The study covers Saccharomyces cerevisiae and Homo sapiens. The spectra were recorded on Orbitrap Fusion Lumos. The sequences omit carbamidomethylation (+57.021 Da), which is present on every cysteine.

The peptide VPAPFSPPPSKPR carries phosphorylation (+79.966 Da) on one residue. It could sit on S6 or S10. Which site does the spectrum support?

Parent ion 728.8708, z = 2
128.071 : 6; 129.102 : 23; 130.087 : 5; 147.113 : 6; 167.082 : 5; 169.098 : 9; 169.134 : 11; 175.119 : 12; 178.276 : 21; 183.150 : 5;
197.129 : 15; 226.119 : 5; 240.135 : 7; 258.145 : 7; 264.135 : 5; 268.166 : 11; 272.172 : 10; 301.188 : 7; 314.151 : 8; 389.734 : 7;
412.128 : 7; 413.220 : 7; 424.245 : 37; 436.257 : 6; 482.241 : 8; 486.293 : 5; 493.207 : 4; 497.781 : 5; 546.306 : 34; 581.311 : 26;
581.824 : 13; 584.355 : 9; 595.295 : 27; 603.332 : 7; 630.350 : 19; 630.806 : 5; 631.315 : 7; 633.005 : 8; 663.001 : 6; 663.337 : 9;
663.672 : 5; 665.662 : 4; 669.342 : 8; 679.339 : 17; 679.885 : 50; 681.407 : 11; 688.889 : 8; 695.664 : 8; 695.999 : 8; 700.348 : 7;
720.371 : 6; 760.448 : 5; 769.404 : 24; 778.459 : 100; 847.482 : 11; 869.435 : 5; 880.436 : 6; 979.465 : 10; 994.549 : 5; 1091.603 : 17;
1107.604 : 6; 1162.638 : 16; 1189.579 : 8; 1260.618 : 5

The modification is assigned to S6: VPAPFS(ph)PPPSKPR. It is S6, and not S10, that fits y5 at 584.355, y6 at 681.407 and y7 at 778.459.

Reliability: confident, 99%
Labelled peaks: 175.119 is y1; 272.172 is y2; 584.355 is y5; 681.407 is y6; 778.459 is y7; 389.734 is y7²⁺; 1189.579 is y10; 595.295 is y10²⁺; 1260.618 is y11; 679.339 is y12²⁺; 197.129 is b2; 268.166 is b3; 760.448 is y7-H2O; 847.482 is y8-H3PO4; 424.245 is y8-H3PO4²⁺; 994.549 is y9-H3PO4; 497.781 is y9-H3PO4²⁺; 1091.603 is y10-H3PO4; 546.306 is y10-H3PO4²⁺; 1162.638 is y11-H3PO4; 581.824 is y11-H3PO4²⁺; 630.350 is y12-H3PO4²⁺; 581.311 is b6-H3PO4; 169.134 is a2; 679.885 is parent-H3PO4²⁺; 169.098 is internal PA; 412.128 is internal PFS(ph); 413.220 is internal PAPF